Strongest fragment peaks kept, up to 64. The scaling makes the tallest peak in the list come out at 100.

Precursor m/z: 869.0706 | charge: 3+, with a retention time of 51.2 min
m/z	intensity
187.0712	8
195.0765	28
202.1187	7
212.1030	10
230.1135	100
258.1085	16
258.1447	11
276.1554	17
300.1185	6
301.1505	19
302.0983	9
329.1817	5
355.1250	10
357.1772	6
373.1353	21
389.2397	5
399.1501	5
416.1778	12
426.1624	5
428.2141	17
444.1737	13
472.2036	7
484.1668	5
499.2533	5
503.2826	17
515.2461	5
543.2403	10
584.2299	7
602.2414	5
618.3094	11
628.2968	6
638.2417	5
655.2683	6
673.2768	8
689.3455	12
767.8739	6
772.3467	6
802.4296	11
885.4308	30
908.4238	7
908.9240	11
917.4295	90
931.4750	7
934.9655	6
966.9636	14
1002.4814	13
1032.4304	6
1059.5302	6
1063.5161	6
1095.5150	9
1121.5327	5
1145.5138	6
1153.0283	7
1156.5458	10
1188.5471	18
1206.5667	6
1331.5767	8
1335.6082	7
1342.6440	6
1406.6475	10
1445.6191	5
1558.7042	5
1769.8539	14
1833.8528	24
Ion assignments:
ion	m/z
y2 +EK	276.1554
y3 +I	389.2397
y4 +N	503.2826
y5 +D	618.3094
y6 +A	689.3455
y7 +L	802.4296
y8 +E	931.4750
y9 +Q	1059.5302
y10 +M(+15.99)	1206.5667
y11 +E	1335.6082
y12 +A	1406.6475
y13^2+ +K	767.8739
y16 +PSD	1833.8528
y16^2+	917.4295
y17^2+ +V	966.9636
y18^2+ +A	1002.4814
y20^2+ +GE	1095.5150
y21^2+ +D	1153.0283
y22^2+ +A	1188.5471
b2 +TQ	230.1135
b3 +A	301.1505
b4 +D	416.1778
b6 +GE	602.2414
b7 +A	673.2768
b8 +V	772.3467
y2-H2O	258.1447
y12-CH4SO	1342.6440
y16-CH4SO	1769.8539
y16-CH4SO^2+	885.4308
y16-H2O^2+	908.4238
y16-NH3^2+	908.9240
y17-CH4SO^2+	934.9655
y20-CH4SO^2+	1063.5161
y22-CH4SO^2+	1156.5458
b2-H2O	212.1030
b4-NH3	399.1501
b6-H2O	584.2299
b7-H2O	655.2683
a2	202.1187
int AD	187.0712
int QE	258.1085
int PSD	300.1185
int DGE	302.0983
int KAE	329.1817
int NIE	357.1772
int ADGE	373.1353
int PSDK	428.2141
int DNIE	472.2036
int PSDKA	499.2533
int PSDKAE	628.2968
Sequence: TQADGEAVPSDKAEM(+15.99)QELADNIEK (firm, 99%)
Calculated monoisotopic mass: 2604.1861 Da; Precursor mass error: +1.5 ppm; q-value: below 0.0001; Organism: Entamoeba histolytica; Order taken from the database: T1-Q2, G5-E6, P9-D11, E23-K24

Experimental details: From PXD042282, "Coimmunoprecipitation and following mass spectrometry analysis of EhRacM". The sample was obtained from Entamoeba histolytica HM-1:IMSS. Proteolysis: trypsin. The mass spectrometer was Orbitrap Fusion Lumos.